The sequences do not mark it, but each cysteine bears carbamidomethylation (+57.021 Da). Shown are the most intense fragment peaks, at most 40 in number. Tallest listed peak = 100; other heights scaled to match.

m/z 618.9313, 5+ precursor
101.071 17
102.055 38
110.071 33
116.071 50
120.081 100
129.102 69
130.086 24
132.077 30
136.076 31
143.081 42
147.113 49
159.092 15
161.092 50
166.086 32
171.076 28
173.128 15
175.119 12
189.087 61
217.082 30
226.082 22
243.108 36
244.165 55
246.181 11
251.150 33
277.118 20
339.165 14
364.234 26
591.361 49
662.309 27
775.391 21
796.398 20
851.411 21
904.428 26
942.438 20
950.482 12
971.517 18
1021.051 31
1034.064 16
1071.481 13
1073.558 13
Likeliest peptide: LHLLNIGGSQDIHVVHFHGQTLLENGNK
Conf.: tentative
Neutral mass: 3089.620 Da
Fragment annotation: 120.081 [imm. F], 129.102 [y1-H2O], 147.113 [y1], 591.361 [b5], 102.055 [imm. E], 110.071 [imm. H], 251.150 [b2], 364.234 [b3], 130.086 [y1-NH3], 796.398 [y22+++], 101.071 [imm. Q], 1073.558 [y10]

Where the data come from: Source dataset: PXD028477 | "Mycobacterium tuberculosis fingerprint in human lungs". Species listed for the study: Homo sapiens and Mycobacterium tuberculosis H37Rv. EBC lyophilised; 35 µg protein in 5% SDS, TCEP/chloroacetamide, S-Trap trypsin digestion; nanoLC C18 50 cm, 60 min gradient, Q Exactive HF-X DDA top12 HCD; Mascot search against human and M. tuberculosis H37Rv. Recorded for this sample: material: exhaled breath condensate; extract: total protein, trypsin digest. Proteolysis was carried out with trypsin. Acquisition was done on Q Exactive HF-X.